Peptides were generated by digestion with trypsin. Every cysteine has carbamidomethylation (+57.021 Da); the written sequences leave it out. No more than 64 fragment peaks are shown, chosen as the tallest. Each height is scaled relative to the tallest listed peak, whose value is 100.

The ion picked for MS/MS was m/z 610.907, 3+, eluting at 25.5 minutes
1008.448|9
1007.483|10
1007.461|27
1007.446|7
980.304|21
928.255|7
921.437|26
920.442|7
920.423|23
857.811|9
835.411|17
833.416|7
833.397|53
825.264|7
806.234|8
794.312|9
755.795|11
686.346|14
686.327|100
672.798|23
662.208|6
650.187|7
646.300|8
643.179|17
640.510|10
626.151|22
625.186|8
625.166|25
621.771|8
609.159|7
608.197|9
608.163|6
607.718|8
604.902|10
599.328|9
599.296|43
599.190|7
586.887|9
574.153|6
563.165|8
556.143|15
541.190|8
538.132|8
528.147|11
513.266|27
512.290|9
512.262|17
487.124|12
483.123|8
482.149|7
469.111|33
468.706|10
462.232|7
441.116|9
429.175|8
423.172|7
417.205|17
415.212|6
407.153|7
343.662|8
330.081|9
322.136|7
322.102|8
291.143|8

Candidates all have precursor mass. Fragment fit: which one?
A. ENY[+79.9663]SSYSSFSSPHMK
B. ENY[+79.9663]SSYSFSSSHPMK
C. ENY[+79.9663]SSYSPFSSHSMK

Option: A; peptide: ENY[+79.9663]SSYSSFSSPHMK.

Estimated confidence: 99%
Ion assignments: 415.212 (y_3+ +HMK); 512.262 (y_4+ +P); 599.296 (y_5+ +S); 686.327 (y_6+ +S); 833.397 (y_7+ +F); 417.205 (y_7++); 920.423 (y_8+ +S); 1007.461 (y_9+ +S); 672.798 (y_12++ +SSY); 794.312 (y_13++ +Y[+79.9663]); 487.124 (b_3+ +ENY[+79.9663]); 574.153 (b_4+ +S); 291.143 (y_5-H2O++); 469.111 (b_3-H2O+); 556.143 (b_4-H2O+); 643.179 (b_5-H2O+); 806.234 (b_6-H2O+); 980.304 (b_8-H2O+); 604.902 (p-H2O+++)